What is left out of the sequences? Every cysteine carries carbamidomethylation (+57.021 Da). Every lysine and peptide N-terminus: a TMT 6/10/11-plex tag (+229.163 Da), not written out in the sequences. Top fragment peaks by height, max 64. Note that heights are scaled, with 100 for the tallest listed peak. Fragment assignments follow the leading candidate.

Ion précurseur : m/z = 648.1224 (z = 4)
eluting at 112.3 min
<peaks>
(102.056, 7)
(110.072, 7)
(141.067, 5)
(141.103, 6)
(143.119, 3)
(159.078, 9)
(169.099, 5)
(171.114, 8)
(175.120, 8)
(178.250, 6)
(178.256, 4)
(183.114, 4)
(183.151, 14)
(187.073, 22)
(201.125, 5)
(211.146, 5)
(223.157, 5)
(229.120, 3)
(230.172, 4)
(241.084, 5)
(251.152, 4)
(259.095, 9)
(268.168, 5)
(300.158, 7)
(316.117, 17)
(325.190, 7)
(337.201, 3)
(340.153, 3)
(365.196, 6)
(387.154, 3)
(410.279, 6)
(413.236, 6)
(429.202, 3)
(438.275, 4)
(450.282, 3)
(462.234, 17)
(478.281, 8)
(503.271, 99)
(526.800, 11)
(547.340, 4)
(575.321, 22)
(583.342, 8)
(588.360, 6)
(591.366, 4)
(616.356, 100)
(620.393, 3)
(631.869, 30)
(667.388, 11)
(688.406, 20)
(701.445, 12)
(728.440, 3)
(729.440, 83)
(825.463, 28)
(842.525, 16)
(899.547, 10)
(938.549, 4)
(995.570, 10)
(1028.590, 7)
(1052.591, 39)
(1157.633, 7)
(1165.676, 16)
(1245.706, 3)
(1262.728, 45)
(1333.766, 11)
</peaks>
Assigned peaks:
| m/z | ion |
|---|---|
| 175.120 | y1 |
| 462.234 | y4 |
| 575.321 | y5 |
| 688.406 | y6 |
| 825.463 | y7 |
| 413.236 | y7 2+ |
| 938.549 | y8 |
| 995.570 | y9 |
| 1052.591 | y10 |
| 526.800 | y10 2+ |
| 1165.676 | y11 |
| 583.342 | y11 2+ |
| 1262.728 | y12 |
| 631.869 | y12 2+ |
| 1333.766 | y13 |
| 667.388 | y13 2+ |
| 478.281 | y14 3+ |
| 503.271 | b3 |
| 616.356 | b4 |
| 729.440 | b5 |
| 842.525 | b6 |
| 899.547 | b7 |
| 1028.590 | b8 |
| 1157.633 | b9 |
| 1245.706 | y12-NH3 |
| 588.360 | a4 |
| 701.445 | a5 |
| 141.067 | internal-GT-H2O |
| 141.103 | internal-AP-CO |
| 143.119 | internal-LG-CO |
| 159.078 | internal-GT |
| 169.099 | internal-AP |
| 171.114 | internal-LG |
| 183.151 | internal-PL-CO |
| 187.073 | internal-GE |
| 201.125 | internal-DI-CO |
| 211.146 | internal-PL |
| 223.157 | internal-LH-CO |
| 229.120 | internal-DI |
| 241.084 | internal-EE-H2O |
| 251.152 | internal-LH |
| 259.095 | internal-EE |
| 268.168 | internal-VAP |
| 300.158 | internal-LGE |
| 316.117 | internal-GEE |
| 325.190 | internal-PLGG |
| 365.196 | internal-GGLH |
| 429.202 | internal-LGEE |
| 438.275 | internal-PLGGL |
| 102.056 | immonium E |
| 110.072 | immonium H |
| 230.172 | tag ion |
Possible identities:
1) GTDIILGEEVAPLGGLHIIGTER (near certain)
Molecular formula: C112[13C]4H194N29[15N]O36; Calculated monoisotopic mass: 2588.4377 Da; Mass error: +8.8 ppm; Explained intensity: 95%; Bonds covered: 18 of 22; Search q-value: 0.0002; Protein match: Protein translocase subunit SecA (secA, Q24MT3); Position in protein: 489-511; Protein's organism: Desulfitobacterium hafniense; Observed mass: 2588.460 Da; Order not shown by the fragments: G1-D3, G20-E22

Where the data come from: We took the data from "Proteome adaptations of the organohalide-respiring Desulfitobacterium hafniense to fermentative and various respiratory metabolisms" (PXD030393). In terms of species, the sample is from Desulfitobacterium hafniense DCB-2. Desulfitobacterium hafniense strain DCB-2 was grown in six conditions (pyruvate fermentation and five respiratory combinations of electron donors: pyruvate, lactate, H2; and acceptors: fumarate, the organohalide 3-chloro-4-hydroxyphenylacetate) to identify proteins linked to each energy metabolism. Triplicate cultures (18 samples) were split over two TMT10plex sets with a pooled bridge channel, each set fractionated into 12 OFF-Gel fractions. Conditions of this sample: strain: DCB-2; material: cells; extract: OFF-Gel peptide fraction; fraction: 02. The protease here was trypsin. Precursors were fragmented using HCD; instrument: Orbitrap Fusion Lumos.